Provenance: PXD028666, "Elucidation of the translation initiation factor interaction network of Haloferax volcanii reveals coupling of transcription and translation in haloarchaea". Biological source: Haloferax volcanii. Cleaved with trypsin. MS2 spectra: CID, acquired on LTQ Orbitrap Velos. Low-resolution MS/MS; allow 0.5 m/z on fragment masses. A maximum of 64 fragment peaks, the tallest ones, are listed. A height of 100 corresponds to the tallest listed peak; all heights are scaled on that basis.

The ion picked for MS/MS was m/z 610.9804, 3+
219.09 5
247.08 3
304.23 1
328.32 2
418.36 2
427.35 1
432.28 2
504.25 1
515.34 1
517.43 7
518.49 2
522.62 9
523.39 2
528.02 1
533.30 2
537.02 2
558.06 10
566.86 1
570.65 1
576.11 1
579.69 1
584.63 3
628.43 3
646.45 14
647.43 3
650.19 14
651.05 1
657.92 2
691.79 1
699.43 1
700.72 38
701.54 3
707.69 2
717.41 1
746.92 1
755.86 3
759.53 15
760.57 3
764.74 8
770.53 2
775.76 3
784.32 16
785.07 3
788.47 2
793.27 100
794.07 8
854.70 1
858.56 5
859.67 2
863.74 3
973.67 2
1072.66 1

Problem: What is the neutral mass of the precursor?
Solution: By the relation M = (m/z − 1.00728) × 3, M is 1829.919 Da.

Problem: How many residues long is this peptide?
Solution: The peptide is 17 residues long.

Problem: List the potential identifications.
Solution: DMGQTIAAGKVLEVNER (90%)

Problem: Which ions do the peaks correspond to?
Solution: 517.43 = y4; 759.53 = y6; 522.62 = y9++; 558.06 = y10++; 650.19 = y12++; 700.72 = y13++; 793.27 = y15++; 247.08 = b2; 533.30 = b5; 788.47 = b8; 1072.66 = b11; 537.02 = b11++; 784.32 = y15-H2O++; 219.09 = a2; 646.45 = y5 or b6; 764.74 = y14++ or b15++; 518.49 = y4 isotope; 760.57 = y6 isotope

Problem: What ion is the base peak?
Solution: The m/z 793.27 peak is y15++, meaning the last 15 residues (GQTIAAGKVLEVNER), charge 2+.